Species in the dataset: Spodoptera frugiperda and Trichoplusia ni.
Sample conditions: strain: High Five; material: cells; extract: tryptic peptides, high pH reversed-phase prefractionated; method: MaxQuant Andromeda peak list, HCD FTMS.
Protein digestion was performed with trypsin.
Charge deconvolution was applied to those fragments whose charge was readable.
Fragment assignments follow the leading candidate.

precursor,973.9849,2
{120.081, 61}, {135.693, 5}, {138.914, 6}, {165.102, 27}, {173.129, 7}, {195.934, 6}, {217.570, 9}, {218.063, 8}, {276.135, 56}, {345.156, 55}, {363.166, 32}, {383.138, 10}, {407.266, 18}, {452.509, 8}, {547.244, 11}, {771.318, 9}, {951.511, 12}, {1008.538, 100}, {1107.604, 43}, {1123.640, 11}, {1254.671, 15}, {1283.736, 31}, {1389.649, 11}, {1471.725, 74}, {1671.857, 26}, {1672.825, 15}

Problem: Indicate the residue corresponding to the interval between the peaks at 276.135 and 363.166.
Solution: Observed difference: 87.031. Matching residue: serine (S). Residue mass: 87.032.

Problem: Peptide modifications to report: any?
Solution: Yes; carbamidomethylation on C6.

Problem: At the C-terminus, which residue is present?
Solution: Residue: lysine (K).

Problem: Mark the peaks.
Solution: 407.266 is y3 | 951.511 is y8 | 1008.538 is y9 | 1107.604 is y10 | 1254.671 is y11 | 1471.725 is y13 | 276.135 is b2 | 363.166 is b3 | 345.156 is b3-H2O | 120.081 is Imm-F

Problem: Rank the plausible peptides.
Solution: FQSIGC[Carbamidomethyl]FVGTSENILFK
Confidence in the match: 99%
Could also be: -

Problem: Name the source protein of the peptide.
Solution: Isochorismatase domain-containing protein 1-like isoform X1 (LOC113504084, A0A7E5WNS2, Trichoplusia ni), residues 155 to 171.